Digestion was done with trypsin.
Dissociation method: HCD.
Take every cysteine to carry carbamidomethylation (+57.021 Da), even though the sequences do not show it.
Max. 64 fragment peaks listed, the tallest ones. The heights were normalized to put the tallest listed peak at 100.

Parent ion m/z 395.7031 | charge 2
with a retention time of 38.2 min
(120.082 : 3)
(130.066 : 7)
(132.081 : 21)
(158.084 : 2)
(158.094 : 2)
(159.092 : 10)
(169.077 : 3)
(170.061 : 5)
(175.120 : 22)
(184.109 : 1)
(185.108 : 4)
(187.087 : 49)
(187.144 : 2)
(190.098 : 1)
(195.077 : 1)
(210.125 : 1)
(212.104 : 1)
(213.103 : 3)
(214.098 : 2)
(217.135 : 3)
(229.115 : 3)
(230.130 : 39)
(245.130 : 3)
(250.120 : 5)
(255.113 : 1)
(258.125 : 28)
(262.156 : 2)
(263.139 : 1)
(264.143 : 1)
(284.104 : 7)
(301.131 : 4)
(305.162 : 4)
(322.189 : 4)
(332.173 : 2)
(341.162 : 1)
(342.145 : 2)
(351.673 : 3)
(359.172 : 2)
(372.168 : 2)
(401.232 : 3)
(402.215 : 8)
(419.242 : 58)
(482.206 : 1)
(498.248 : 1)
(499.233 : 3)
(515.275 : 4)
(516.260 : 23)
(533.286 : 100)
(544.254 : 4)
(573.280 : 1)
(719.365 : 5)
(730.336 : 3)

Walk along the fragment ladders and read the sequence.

A neutral mass of 789.392 Da follows from the precursor at m/z 395.7031 with charge 2+.

Here is the y series, read from the C-terminus and starting from water plus a proton (19.018):
y1 175.120: +156.102 = R
y2 322.189: +147.069 = F
y3 419.242: +97.053 = P
y4 533.286: +114.044 = N
y5 719.365: +186.079 = W
From the last y ion to the whole peptide (MH+): 71.03 = A

For the b series, read from the N-terminus and start from a proton (1.007):
b2 258.125: +257.118 = a gap consistent with A + W, or E + K, or E + Q
b3 372.168: +114.043 = N
Interval from the last b ion to the full peptide (MH+ less H2O): 400.22 = an open gap

The peptide assignment is AWNPFR, for which the calculated mass is 789.392 Da.

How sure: firm, 99%
Assignments:
immonium F 120.082
y1-NH3 158.094
immonium W 159.092
y1 175.120
internal-NP-CO 184.109
internal-NP 212.104
internal-PF-CO 217.135
a2 230.130
internal-PF 245.130
b2 258.125
internal-WN 301.131
y2-NH3 305.162
y2 322.189
y5-NH3²⁺ 351.673
internal-NPF 359.172
b3 372.168
y3-H2O 401.232
y3-NH3 402.215
y3 419.242
y4-H2O 515.275
y4-NH3 516.260
y4 533.286
y5 719.365